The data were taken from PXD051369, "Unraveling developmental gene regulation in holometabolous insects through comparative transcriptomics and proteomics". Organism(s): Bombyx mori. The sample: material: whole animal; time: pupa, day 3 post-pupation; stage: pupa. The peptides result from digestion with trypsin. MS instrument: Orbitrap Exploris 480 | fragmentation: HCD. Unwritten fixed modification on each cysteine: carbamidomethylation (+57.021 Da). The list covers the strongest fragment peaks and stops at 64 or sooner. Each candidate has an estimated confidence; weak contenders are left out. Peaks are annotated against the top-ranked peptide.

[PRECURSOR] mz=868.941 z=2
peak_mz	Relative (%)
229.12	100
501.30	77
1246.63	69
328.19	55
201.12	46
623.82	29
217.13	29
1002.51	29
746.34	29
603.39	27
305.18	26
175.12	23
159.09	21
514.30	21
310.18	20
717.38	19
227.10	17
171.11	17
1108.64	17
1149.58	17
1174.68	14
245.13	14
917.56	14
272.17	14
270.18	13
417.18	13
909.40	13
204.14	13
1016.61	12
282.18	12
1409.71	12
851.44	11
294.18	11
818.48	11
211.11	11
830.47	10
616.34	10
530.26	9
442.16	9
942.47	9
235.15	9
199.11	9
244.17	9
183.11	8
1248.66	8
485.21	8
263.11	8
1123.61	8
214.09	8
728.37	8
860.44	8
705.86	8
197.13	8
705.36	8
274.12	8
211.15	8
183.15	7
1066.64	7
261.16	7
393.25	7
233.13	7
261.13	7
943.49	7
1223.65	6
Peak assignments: PV internal (197.13), a2 (201.12), y2 (204.14), b2-H2O (211.11), PF-CO internal (217.13), b2 (229.12), YP-CO internal (233.13), PF internal (245.13), YP internal (261.13), y3 (305.18), b3-H2O (310.18), b3 (328.19), PFGD internal (417.18), y5 (501.30), PFGDI internal (530.26), y6 (616.34), y12++ (623.82), y13++ (705.36), y13++ iso1 (705.86), y7 (717.38), y8 (830.47), p-NH3++ (860.44), y10 (1002.51), y11 (1149.58), y12 (1246.63), y13 (1409.71)
Interpretation: EVVYPFGDITDPVTGK [99%]
Modified residues: none | Theoretical neutral mass: 1735.8669 Da | Matched intensity: 59% | Backbone bonds with an ion: 11 of 15 | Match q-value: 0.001 | Protein match: Mitochondrial ribosomal protein S17 (A0A8R2AF00) | Location: 84-99